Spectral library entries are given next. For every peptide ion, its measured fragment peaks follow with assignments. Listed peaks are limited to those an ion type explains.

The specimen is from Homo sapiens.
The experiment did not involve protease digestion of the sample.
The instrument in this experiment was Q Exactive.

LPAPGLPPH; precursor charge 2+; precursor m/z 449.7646
141.102 8 int(PA-CO)
156.077 12 y1+
169.098 8 int(PA)
183.150 10 a2+
211.145 22 b2+
253.130 5 y2+
268.166 7 int(PGL)
282.183 6 b3+
350.182 67 y3+
365.219 6 int(PGLP)
393.221 6 y8++
436.258 6 b5+
549.340 9 b6+
617.340 100 y6+
688.378 9 y7+
Reliability: 99%

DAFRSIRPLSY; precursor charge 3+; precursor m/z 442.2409
136.076 50 immonium Y
159.076 20 a2+
182.081 36 y1+
183.149 3 int(PL-CO)
187.072 5 b2+
211.145 2 int(PL)
251.102 2 y2-H2O+
269.113 11 y2+
415.218 2 b7-NH3++
496.291 2 y8++
577.273 2 b5+
617.340 2 y5-H2O+
635.349 3 y5+
690.355 2 b6+
829.433 12 b7-NH3+
835.464 4 y7+
846.456 14 b7+
926.486 3 b8-NH3+
943.505 8 b8+
1028.599 90 a9+
1056.595 38 b9+
1115.631 100 a10+
1120.623 9 y9-H2O+
1125.614 38 b10-H2O+
1138.636 64 y9+
1143.626 65 b10+
1209.674 14 y10+
Reliability: 99%